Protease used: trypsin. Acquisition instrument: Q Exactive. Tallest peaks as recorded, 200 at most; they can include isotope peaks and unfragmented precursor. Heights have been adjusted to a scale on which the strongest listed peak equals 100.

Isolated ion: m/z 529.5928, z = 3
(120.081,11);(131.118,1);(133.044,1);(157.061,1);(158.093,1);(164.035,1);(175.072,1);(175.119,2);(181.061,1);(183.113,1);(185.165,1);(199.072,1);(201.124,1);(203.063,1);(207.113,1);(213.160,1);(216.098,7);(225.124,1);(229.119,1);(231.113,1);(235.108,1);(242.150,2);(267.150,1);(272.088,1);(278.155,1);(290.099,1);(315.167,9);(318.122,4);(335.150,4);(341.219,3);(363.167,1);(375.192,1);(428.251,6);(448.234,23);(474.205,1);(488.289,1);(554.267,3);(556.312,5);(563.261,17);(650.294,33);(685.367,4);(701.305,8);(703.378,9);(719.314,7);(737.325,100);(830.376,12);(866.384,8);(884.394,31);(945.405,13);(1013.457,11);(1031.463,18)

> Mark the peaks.
175.119 = y(1), 335.150 = y(2), 448.234 = y(3), 563.261 = y(4), 650.294 = y(5), 737.325 = y(6), 884.394 = y(7), 1031.463 = y(8), 216.098 = b(2), 315.167 = b(3), 428.251 = b(4), 556.312 = b(5), 703.378 = b(6), 158.093 = y(1)-NH3, 318.122 = y(2)-NH3, 719.314 = y(6)-H2O, 866.384 = y(7)-H2O, 1013.457 = y(8)-H2O, 199.072 = b(2)-NH3, 685.367 = b(6)-H2O, 157.061 = int SS-H2O, 175.072 = int SS, 185.165 = int VL-CO, 201.124 = int DI-CO, 207.113 = int FS-CO, 213.160 = int VL, 229.119 = int DI, 235.108 = int FS, 242.150 = int LQ, 272.088 = int SSD-H2O, 290.099 = int SSD, 341.219 = int QVL, 488.289 = int VLQF, 120.081 = immonium F, 133.044 = immonium C(cam)

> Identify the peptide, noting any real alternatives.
{"SQVLQFFSSDIC(+57.02)R": "secure"}